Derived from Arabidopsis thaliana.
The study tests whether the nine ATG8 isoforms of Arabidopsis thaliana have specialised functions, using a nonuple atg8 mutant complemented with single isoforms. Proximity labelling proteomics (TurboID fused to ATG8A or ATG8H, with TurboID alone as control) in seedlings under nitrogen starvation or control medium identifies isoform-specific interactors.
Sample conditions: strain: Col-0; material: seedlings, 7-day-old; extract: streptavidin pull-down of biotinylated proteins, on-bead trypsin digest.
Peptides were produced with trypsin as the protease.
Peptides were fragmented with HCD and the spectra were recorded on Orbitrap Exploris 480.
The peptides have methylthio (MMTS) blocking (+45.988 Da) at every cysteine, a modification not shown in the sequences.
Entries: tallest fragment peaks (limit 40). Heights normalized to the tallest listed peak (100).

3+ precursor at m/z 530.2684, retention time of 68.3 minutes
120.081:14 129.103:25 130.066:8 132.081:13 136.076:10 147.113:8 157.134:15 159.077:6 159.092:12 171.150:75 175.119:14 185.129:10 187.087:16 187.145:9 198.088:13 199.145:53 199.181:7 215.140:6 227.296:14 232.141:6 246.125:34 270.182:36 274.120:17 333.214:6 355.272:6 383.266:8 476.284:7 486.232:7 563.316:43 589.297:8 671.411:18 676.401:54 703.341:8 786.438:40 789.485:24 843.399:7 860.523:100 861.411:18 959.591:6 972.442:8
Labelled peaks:
175.119 → y1 +R
232.141 → y2 +G
589.297 → y5 +DEI
703.341 → y6 +N
861.411 → y8 +GT
843.399 → y8-H2O
972.442 → y9-NH3
486.232 → y9-H2O^2
198.088 → b3-H2O
Putative peptide: GSALSALQGTNDEIGR [probable]
Modified residues: none
Molecular formula: C64H109N21O26
Monoisotopic mass: 1587.7853 Da
Precursor error: -1.2 ppm
Share of listed intensity explained: 11%
Cleavages seen: 5 of 15
Observed mass: 1587.783 Da
Residues whose order the peaks leave open: G1-Q8, G9-T10, D12-I14